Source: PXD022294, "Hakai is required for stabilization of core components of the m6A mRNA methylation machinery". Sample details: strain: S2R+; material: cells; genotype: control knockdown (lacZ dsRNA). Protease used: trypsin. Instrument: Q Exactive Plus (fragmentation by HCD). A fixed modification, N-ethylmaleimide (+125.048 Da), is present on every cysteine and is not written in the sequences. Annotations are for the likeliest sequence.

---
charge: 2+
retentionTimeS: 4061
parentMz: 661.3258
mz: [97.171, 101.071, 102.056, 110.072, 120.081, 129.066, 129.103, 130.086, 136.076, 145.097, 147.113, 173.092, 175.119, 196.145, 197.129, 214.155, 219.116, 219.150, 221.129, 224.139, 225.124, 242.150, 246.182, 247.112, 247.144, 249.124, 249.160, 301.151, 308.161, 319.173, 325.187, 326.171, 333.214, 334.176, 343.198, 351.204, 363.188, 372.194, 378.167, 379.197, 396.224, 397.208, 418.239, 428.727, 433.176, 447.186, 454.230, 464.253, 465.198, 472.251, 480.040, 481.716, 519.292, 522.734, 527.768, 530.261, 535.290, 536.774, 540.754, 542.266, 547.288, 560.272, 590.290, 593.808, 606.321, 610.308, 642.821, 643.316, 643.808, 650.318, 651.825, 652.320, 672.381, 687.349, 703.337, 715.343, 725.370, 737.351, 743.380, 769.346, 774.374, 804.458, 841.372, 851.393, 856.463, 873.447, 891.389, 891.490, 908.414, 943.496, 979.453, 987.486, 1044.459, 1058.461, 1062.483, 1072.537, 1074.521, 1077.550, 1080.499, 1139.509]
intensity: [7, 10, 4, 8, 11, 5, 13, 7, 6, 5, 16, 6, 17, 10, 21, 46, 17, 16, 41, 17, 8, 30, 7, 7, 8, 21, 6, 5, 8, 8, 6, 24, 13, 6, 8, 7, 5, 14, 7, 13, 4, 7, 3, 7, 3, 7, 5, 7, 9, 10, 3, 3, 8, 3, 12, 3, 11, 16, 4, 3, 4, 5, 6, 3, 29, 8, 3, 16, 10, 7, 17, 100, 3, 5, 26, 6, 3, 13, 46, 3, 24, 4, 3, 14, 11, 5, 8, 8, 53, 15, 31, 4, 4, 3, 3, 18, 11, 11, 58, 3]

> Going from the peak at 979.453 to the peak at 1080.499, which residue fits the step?
The observed gap, 101.046, agrees with the residue mass of threonine (T), 101.048.

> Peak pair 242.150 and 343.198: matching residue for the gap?
With a residue mass of 101.048, threonine (T) matches the gap of 101.048.

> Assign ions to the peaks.
147.113 y1 +K; 246.182 y2 +V; 333.214 y3 +S; 464.253 y4 +M; 535.290 y5 +A; 650.318 y6 +D; 737.351 y7 +S; 851.393 y8 +N; 908.414 y9 +G; 979.453 y10 +A; 1080.499 y11 +T; 540.754 y11^2; 242.150 b2 +QL; 343.198 b3 +T; 129.103 y1-18; 130.086 y1-17; 891.389 y9-17; 481.716 y10-17^2; 1062.483 y11-18; 224.139 b2-18; 225.124 b2-17; 325.187 b3-18; 326.171 b3-17; 396.224 b4-18; 397.208 b4-17; 454.230 b5-17; 769.346 b8-18; 841.372 b9-17; 1058.461 b11-18; 101.071 a1; 214.155 a2; 652.320 parent-18^2; 129.066 int(AG); 145.097 int(TA-28); 173.092 int(TA)

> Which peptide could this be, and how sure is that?
QLTAGNSDAMSVK (confident)

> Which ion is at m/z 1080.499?
m/z 1080.499: y11, the last 11 residues (TAGNSDAMSVK), charge 1+.